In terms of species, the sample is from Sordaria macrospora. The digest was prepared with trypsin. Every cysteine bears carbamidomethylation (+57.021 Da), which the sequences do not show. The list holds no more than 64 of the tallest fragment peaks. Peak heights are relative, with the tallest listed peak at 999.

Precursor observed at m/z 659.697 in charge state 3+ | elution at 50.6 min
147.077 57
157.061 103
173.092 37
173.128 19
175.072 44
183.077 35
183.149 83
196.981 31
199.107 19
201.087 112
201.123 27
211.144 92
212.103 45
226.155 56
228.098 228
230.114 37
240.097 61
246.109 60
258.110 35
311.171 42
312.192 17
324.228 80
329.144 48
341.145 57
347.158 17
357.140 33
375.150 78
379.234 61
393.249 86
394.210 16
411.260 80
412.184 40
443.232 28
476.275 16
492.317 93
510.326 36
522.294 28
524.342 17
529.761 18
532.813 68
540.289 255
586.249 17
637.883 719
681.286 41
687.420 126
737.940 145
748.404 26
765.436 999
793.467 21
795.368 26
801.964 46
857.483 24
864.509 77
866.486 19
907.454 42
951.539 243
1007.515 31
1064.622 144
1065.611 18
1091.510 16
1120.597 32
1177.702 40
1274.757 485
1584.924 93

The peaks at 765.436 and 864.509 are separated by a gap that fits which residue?
For a gap of 99.073, the match is valine (V), with residue mass 99.068.

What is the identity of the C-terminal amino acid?
Arginine [R].

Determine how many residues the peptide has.
19 residues long.

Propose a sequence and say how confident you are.
SSAEQTVPILSVPKPPGNR
Chance of being right: 0.99

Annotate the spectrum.
147.077 a2; 157.061 b2-18; 173.092 internal-AE-28; 173.128 internal-TV-28; 175.072 b2; 183.077 internal-AE-18; 183.149 internal-PI-28; 201.087 internal-AE; 201.123 internal-TV; 211.144 internal-PI; 212.103 internal-QT-18; 226.155 internal-PK; 228.098 b3-18; 230.114 internal-QT; 240.097 internal-EQ-18; 246.109 b3; 258.110 internal-EQ; 324.228 internal-PIL; 329.144 internal-AEQ; 347.158 a4; 357.140 b4-18; 375.150 b4; 411.260 internal-TVPI; 443.232 y4; 476.275 y9^2; 510.326 internal-PILSV; 532.813 y10^2; 540.289 y5; 586.249 b6-18; 637.883 y12^2; 687.420 y13^2; 737.940 y14^2; 748.404 y7-17; 765.436 y7; 793.467 y15-17^2; 801.964 y15^2; 857.483 y16-18^2; 864.509 y8; 866.486 y16^2; 951.539 y9; 1064.622 y10; 1177.702 y11; 1274.757 y12; 1584.924 y15-18

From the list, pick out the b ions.
b2, b3 and b4.

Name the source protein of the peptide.
Calcium-transporting ATPase (SMACR_03383, A0A8S8ZPZ8), residues 1433 to 1451.

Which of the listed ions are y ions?
y4, y5, y7, y8, y9, y10, y11, y12, y13, y14, y15 and y16.

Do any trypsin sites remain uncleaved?
The peptide contains none.